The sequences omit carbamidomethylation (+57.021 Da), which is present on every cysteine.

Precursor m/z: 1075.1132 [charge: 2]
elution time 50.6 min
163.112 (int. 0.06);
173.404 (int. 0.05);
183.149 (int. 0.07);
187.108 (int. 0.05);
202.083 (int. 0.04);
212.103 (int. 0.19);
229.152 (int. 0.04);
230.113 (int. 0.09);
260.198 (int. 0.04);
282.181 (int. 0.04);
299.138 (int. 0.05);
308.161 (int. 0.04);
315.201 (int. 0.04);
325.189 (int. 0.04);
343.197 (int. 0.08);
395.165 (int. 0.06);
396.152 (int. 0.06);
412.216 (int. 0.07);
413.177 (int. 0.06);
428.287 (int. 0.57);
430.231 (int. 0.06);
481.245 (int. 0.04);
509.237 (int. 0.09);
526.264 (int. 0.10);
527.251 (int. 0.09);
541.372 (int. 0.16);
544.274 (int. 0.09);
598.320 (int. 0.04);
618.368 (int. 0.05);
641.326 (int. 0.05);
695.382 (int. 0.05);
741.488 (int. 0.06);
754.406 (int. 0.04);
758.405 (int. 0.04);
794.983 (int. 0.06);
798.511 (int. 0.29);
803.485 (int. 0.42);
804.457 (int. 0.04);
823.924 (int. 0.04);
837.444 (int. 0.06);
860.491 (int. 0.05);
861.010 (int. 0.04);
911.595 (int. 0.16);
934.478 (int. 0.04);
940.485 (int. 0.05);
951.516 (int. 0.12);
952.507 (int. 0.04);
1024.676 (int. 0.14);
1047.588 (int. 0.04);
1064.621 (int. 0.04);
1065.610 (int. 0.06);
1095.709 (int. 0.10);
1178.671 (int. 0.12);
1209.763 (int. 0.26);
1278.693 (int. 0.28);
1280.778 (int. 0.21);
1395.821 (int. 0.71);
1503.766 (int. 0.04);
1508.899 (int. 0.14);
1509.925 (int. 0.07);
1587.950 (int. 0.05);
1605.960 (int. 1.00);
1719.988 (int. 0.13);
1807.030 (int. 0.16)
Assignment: ASALSNPIN(+0.98)ANALLGSILPALK
Reliability: almost certain
Other possibilities: -
Modified residues: deamidation on N9
Precursor mass error: -1.7 ppm
Bond coverage: 16 of 21
Taxon: Ferrimicrobium acidiphilum
Precursor neutral mass: 2148.212 Da
Annotated peaks: int(SN) = 202.083, b_3-H2O+ = 212.103, b_3+ = 230.113, y_2+ = 260.198, int(LPA) = 282.181, int(SNP) = 299.138, a_4+ = 315.201, b_4-H2O+ = 325.189, b_4+ = 343.197, b_5-H2O+ = 412.216, y_4+ = 428.287, b_5+ = 430.231, b_6-H2O+ = 526.264, b_6-NH3+ = 527.251, y_5+ = 541.372, b_6+ = 544.274, b_7+ = 641.326, y_7+ = 741.488, b_8+ = 754.406, y_8+ = 798.511, y_16++ = 803.485, y_9+ = 911.595, b_10+ = 940.485, y_10+ = 1024.676, y_11+ = 1095.709, y_12+ = 1209.763, y_13+ = 1280.778, y_14+ = 1395.821, y_15+ = 1508.899, y_16-H2O+ = 1587.950, y_16+ = 1605.960, y_17+ = 1719.988, y_18+ = 1807.030

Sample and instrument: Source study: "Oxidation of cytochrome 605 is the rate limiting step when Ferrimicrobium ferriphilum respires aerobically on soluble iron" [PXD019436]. The sample was obtained from Ferrimicrobium acidiphilum DSM 19497. Sample details: strain: DSM 19497; material: cells. The digesting enzyme was trypsin. Instrument and fragmentation method: Orbitrap Fusion, HCD.